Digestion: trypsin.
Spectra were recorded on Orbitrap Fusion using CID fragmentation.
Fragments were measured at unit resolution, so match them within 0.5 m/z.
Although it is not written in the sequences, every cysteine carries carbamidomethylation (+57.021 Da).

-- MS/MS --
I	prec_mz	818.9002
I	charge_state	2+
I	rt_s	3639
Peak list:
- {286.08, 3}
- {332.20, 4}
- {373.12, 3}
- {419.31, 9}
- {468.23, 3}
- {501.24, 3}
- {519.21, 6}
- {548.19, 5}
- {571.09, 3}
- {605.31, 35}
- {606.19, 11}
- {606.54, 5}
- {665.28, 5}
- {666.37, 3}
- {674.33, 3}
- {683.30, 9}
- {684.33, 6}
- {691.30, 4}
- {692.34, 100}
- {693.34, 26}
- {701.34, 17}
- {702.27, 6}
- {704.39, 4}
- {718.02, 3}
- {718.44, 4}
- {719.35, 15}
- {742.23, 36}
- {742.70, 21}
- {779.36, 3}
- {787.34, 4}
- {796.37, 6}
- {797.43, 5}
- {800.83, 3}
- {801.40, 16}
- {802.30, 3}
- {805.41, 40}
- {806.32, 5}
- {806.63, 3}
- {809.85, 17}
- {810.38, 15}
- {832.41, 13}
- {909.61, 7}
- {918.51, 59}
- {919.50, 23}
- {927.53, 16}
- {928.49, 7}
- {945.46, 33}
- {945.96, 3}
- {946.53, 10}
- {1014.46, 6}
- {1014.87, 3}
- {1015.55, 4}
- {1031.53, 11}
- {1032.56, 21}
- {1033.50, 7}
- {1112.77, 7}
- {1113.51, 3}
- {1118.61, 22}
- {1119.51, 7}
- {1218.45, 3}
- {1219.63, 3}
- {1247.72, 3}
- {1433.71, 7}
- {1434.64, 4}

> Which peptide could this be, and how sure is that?
DSTSQSILISGESGAGK, confident, 99%

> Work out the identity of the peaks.
692.34 [y8]; 918.51 [y10]; 805.41 [y9]; 605.31 [y7]; 945.46 [b9]; 693.34 [y8 isotope]; 919.50 [y10 isotope]; 1118.61 [y12]; 1032.56 [b10]; 809.85 [prec-H2O^2+]; 701.34 [b7-H2O]; 927.53 [b9-H2O]; 719.35 [b7]; 832.41 [b8]; 1031.53 [y11]; 419.31 [y5]; 1119.51 [y12 isotope]; 1433.71 [b15]; 1033.50 [b10 isotope]; 519.21 [b5]; 806.32 [y9 isotope]; 548.19 [y6]; 332.20 [y4]; 787.34 [y9-H2O]; 1434.64 [b15 isotope]; 691.30 [a7]; 1218.45 [b12]; 674.33 [y8-H2O]; 373.12 [b4-H2O]; 501.24 [b5-H2O]; 286.08 [b3-H2O]; 718.02 [y15^2+]; 1219.63 [b12 isotope]

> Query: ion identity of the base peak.
The peak at m/z 692.34 belongs to y8, i.e. the last 8 residues (SGESGAGK), charge 1+.

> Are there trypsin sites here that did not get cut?
Zero.